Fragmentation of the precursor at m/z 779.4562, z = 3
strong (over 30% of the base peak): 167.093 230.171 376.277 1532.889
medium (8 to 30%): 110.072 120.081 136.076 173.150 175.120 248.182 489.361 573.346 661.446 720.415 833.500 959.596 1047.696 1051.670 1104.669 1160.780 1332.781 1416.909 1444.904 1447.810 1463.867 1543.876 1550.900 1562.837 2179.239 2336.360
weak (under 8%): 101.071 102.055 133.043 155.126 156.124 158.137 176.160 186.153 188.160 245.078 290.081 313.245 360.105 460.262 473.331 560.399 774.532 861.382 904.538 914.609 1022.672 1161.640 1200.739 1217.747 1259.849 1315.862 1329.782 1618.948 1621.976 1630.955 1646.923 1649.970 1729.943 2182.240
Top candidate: (tmt)-STIK(tmt)TDLDDDITALK(tmt) (confidence 0.99)
Modifications: a TMT 6/10/11-plex tag on the N-terminus, a TMT 6/10/11-plex tag on K4 and a TMT 6/10/11-plex tag on K15
Monoisotopic mass: 2335.3455 Da
Error: +0.5 ppm
Intensity explained: 35%
Bond coverage: 9 of 14
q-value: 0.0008
From protein: Parafibromin (CDC73, Q6P1J9)
Peak identities: {"cleaved tag": 230.17, "y1": 376.28, "y2": 489.36, "y3": 560.40, "y4": 661.45, "y5": 774.53, "b6": 1104.67, "b7": 1217.75, "b8": 1332.78, "b9": 1447.81, "b10": 1562.84, "precursor": 2336.36}

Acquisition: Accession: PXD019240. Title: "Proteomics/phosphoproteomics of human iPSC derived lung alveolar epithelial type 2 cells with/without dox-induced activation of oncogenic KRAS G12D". Derived from Homo sapiens. Experimental condition: strain: iPSC line with NKX2-1 GFP and SFTPC tdTomato reporters; material: iPSC-derived alveolar epithelial type 2 cells; genotype: doxycycline-inducible KRAS G12D in AAVS1; extract: whole proteome; tmt mix: doxycycline vs vehicle. Digestion protease: trypsin. Mass spectrometer: Q Exactive HF-X. Multiply charged fragments may be listed at their singly charged m/z, since the data were charge-deconvoluted.